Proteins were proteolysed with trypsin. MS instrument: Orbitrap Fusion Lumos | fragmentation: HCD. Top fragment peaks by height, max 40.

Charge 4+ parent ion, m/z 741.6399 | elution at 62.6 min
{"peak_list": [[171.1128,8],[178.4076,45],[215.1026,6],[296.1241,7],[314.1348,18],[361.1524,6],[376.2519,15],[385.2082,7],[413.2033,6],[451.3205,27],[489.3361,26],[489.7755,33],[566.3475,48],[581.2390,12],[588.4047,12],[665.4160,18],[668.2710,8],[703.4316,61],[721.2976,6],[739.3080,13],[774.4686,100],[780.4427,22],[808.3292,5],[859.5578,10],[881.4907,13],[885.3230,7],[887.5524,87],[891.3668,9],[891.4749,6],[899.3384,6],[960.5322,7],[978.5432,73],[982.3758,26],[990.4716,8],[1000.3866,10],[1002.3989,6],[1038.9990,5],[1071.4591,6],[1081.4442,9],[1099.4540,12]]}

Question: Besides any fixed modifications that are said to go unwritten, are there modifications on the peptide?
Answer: Reportable modification: yes; a TMTpro tag on the N-terminus, carbamidomethylation on C10, carbamidomethylation on C14 and a TMTpro tag on K22.

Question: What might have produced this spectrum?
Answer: {"(tmtpro)-AIVDALPPPC(cam)ESAC(cam)TVPTDVDK(tmtpro)": "99%"}

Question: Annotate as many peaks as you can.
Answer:
m/z 451.3205: y1
m/z 566.3475: y2
m/z 665.4160: y3
m/z 780.4427: y4
m/z 881.4907: y5
m/z 978.5432: y6
m/z 489.7755: y6²⁺
m/z 990.4716: y15²⁺
m/z 1038.9990: y16²⁺
m/z 376.2519: b1
m/z 489.3361: b2
m/z 588.4047: b3
m/z 703.4316: b4
m/z 774.4686: b5
m/z 887.5524: b6
m/z 960.5322: y6-H2O
m/z 859.5578: a6
m/z 215.1026: int VD
m/z 296.1241: int PTD-H2O
m/z 314.1348: int PTD
m/z 361.1524: int C(cam)TV
m/z 413.2033: int VPTD
m/z 581.2390: int PPPC(cam)E
m/z 668.2710: int PPPC(cam)ES

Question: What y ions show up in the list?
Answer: y1, y2, y3, y4, y5, y6, y15 and y16.